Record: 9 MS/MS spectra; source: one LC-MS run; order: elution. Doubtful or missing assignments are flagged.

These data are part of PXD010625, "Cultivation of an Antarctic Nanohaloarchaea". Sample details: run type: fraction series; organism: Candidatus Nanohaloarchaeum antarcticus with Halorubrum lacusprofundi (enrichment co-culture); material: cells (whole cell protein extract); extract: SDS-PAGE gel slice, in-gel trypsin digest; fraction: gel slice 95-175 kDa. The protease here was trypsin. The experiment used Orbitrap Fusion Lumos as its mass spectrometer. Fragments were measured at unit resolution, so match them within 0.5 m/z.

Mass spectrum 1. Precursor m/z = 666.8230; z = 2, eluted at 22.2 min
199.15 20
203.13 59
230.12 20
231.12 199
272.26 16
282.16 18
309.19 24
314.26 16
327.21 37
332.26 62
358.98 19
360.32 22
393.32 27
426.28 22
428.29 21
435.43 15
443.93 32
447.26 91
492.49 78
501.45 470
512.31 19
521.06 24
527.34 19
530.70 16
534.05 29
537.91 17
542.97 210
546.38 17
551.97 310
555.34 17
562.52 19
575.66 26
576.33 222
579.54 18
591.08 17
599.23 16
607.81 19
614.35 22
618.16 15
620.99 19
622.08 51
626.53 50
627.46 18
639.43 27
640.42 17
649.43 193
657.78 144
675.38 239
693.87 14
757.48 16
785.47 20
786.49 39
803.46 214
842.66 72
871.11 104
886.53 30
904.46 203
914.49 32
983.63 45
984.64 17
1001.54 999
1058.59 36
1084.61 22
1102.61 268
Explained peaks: nothing assigned
Leading candidate: none found

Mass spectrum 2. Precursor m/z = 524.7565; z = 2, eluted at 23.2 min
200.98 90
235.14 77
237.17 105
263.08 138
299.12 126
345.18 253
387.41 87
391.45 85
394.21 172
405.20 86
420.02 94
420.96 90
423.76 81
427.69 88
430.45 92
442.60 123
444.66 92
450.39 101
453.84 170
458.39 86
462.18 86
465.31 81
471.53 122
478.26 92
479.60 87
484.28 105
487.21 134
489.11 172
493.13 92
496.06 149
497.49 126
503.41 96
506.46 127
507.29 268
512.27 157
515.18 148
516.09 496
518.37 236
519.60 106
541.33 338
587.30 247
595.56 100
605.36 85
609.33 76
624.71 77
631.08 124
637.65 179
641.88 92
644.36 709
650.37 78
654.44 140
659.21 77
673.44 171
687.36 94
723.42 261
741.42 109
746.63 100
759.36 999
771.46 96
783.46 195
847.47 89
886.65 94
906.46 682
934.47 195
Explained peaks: [(345.18, "y3 +PTK"), (587.30, "y6 +AGN"), (644.36, "y7 +G"), (759.36, "y8 +D"), (906.46, "y9 +F"), (453.84, "y9²⁺"), (405.20, "b4"), (462.18, "b5 +G"), (515.18, "b6-H2O"), (516.09, "precursor-H2O²⁺")]
Leading candidate: AAFDGAGNPTK (confidence 98%)
Chemical formula: C45H69N13O16
Cleavages seen: 5 of 10

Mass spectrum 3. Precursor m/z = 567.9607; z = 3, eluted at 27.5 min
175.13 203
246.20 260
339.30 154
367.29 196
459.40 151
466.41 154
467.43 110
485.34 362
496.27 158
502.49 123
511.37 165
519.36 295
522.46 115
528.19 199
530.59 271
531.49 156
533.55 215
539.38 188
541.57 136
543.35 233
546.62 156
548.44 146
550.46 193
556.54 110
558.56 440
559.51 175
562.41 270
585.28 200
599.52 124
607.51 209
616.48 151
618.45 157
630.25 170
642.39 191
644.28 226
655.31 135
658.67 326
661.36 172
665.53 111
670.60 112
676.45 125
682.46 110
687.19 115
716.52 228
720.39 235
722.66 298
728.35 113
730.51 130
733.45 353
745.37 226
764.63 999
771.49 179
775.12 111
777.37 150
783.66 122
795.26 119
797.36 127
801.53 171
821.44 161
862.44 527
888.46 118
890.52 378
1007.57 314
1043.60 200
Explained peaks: [(175.13, "y1 +R"), (543.35, "y5"), (642.39, "y6 +V"), (771.49, "y7 +E"), (585.28, "y10²⁺ +REI"), (716.52, "y12²⁺ +FD"), (466.41, "b8²⁺"), (658.67, "b12²⁺"), (764.63, "b14²⁺ +PD")]
Leading candidate: GGRFDREIEVGVPDR (confidence 80%)

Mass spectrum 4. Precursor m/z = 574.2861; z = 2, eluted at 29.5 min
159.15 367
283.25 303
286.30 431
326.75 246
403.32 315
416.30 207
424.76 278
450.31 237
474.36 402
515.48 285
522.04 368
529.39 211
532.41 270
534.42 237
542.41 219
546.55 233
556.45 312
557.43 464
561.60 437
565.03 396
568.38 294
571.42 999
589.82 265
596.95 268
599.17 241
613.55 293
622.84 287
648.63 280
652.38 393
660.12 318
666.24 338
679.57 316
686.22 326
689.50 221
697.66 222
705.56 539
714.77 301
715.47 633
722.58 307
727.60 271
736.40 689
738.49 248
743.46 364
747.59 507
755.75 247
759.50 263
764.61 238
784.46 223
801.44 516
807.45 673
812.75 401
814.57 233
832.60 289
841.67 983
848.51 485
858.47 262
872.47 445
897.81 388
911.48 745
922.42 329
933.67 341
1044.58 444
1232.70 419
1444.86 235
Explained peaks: nothing assigned
Leading candidate: not identified

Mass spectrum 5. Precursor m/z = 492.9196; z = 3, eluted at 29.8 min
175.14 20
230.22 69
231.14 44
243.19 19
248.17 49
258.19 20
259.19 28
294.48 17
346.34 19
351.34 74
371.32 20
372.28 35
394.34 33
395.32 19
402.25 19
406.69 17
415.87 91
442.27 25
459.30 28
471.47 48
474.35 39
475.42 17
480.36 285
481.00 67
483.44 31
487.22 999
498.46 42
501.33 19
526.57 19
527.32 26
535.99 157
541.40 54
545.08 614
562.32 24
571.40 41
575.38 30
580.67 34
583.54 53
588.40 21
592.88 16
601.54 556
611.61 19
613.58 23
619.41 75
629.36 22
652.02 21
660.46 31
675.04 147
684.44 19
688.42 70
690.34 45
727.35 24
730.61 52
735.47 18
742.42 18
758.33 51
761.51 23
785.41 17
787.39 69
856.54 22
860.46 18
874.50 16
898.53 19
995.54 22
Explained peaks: [(459.30, "y4"), (588.40, "y5 +E"), (351.34, "y6²⁺ +I"), (415.87, "y7²⁺ +E"), (480.36, "y8²⁺ +E"), (545.08, "y9²⁺ +E"), (601.54, "y10²⁺ +L"), (675.04, "y11²⁺ +F"), (652.02, "b11²⁺"), (442.27, "y4-NH3"), (535.99, "y9-H2O²⁺"), (259.19, "b2-NH3"), (372.28, "b3-NH3"), (629.36, "b5-H2O"), (758.33, "b6-H2O"), (248.17, "a2"), (487.22, "precursor-H2O³⁺")]
Leading candidate: QFLEEEIEGARR (confidence 99%)
Chemical formula: C63H101N19O22
Cleavages seen: 9 of 11

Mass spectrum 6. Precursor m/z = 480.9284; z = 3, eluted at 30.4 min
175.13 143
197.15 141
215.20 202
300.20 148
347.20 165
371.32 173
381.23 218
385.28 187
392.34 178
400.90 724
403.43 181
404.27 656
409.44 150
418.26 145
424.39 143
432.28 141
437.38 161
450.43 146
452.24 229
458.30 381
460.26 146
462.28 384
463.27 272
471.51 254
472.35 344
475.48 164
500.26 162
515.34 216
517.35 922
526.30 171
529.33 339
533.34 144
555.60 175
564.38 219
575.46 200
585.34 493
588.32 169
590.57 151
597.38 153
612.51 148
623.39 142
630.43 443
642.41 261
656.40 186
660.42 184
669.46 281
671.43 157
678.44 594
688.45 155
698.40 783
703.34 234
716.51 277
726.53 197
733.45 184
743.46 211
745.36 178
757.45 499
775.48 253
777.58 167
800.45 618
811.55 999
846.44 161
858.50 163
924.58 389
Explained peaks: nothing assigned
Leading candidate: no confident match

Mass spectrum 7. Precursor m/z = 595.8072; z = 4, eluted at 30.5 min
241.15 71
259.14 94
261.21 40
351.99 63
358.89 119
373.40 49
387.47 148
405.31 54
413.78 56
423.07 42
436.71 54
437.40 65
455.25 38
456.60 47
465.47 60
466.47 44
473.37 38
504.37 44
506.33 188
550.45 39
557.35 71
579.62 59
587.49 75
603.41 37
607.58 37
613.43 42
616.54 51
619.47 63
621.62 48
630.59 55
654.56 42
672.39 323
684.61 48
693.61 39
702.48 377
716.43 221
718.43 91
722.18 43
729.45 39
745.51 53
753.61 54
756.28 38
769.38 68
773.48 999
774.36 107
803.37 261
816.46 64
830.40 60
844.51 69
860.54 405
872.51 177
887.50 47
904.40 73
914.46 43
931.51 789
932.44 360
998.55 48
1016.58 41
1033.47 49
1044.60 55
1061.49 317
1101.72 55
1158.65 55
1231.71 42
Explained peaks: nothing assigned
Leading candidate: none found

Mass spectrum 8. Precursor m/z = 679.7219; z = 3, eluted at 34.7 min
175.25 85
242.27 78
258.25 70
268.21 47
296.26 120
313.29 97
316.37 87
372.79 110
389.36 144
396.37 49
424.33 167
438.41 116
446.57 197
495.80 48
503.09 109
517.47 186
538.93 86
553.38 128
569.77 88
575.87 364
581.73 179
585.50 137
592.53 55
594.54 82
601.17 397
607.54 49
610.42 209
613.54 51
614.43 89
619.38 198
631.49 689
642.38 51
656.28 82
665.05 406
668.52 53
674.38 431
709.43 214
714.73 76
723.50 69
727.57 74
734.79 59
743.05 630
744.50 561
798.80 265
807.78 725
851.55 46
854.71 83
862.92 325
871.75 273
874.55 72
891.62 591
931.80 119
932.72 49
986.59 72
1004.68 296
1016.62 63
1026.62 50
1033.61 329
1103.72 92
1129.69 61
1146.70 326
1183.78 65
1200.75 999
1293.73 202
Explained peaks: [(175.25, "y1 +R"), (389.36, "y3 +VD"), (631.49, "y5 +NK"), (316.37, "y5²⁺"), (744.50, "y6 +I"), (372.79, "y6²⁺"), (891.62, "y7 +F"), (446.57, "y7²⁺"), (1004.68, "y8 +L"), (503.09, "y8²⁺"), (871.75, "y15²⁺"), (581.73, "y15³⁺"), (619.38, "y16³⁺ +L"), (296.26, "b3 +(-17.03)-QAL"), (1033.61, "b10"), (1146.70, "b11 +L"), (1293.73, "b12 +F"), (614.43, "y5-NH3"), (727.57, "y6-NH3"), (986.59, "y8-H2O"), (1016.62, "b10-NH3"), (1129.69, "b11-NH3"), (268.21, "a3"), (553.38, "a5"), (610.42, "a6"), (709.43, "a7"), (424.33, "a4 or b8-H2O²⁺"), (517.47, "y4 or b10²⁺")]
Leading candidate: (-17.03)-QALREGVKPALFINKVDR (confidence 85%)
Chemical formula: C92H153N27O25
Cleavages seen: 8 of 17

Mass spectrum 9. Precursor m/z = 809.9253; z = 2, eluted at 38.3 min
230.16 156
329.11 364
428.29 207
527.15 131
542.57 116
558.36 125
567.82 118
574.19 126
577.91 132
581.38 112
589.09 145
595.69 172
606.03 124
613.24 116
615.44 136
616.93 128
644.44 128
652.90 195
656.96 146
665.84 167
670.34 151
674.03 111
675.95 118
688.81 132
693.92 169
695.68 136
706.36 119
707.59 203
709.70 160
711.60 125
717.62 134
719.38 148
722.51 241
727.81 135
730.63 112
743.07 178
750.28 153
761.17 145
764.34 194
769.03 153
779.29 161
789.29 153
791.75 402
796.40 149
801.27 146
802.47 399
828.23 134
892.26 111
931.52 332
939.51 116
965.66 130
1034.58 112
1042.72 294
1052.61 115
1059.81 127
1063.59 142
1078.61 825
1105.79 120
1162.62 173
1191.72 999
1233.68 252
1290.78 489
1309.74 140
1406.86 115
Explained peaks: [(802.47, "y7"), (931.52, "y8 +E"), (1078.61, "y9 +F"), (1191.72, "y10 +I"), (1290.78, "y11 +V"), (695.68, "y12²⁺ +V"), (230.16, "b2 +DN"), (329.11, "b3 +V"), (428.29, "b4 +V"), (670.34, "b6-H2O"), (801.27, "precursor-H2O²⁺")]
Leading candidate: DNVVIFEGELQSLR (confidence 85%)
Chemical formula: C71H115N19O24
Cleavages seen: 6 of 13